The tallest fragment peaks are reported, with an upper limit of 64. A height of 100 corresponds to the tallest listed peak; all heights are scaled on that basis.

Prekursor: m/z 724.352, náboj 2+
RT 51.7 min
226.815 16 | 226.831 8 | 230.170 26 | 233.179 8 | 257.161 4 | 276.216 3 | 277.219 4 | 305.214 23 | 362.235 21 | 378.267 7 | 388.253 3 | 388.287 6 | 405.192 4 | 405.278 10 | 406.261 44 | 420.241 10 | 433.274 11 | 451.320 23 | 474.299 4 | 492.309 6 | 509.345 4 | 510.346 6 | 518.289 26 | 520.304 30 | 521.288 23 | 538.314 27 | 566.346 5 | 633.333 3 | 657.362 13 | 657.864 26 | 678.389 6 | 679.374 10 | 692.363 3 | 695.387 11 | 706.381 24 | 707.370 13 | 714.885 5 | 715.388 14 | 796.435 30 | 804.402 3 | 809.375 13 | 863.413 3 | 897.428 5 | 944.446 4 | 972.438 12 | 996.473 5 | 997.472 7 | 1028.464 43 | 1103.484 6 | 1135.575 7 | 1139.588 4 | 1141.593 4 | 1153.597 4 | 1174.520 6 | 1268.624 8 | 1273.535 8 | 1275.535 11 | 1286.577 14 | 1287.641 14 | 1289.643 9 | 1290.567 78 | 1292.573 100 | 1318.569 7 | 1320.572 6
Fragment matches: [(897.428, "y8"), (1028.464, "y9"), (420.241, "b1"), (809.375, "b5"), (972.438, "b6"), (1103.484, "b7"), (1174.520, "b8"), (257.161, "y2-NH3"), (944.446, "a6"), (305.214, "tag ion")]
Matches:
1. (tmtpro)-DMSNGYMAVR, probability 0.90
Modified residues: a TMTpro tag on the N-terminus
Calculated mass: 1446.6920 Da
Intensity explained: 14%
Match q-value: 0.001
Taxon: Bdellovibrio bacteriovorus
Measured neutral mass: 1446.689 Da

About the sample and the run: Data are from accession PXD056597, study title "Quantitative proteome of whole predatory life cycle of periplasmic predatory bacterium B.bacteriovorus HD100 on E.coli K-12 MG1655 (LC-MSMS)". Sample organism: Bdellovibrio bacteriovorus HD100. The sample: strain: HD100 and K-12 MG1655; material: cell pellet; genotype: wild type; medium: Ca/HEPES buffer. Protease used: trypsin. Data were collected on Orbitrap Fusion Lumos.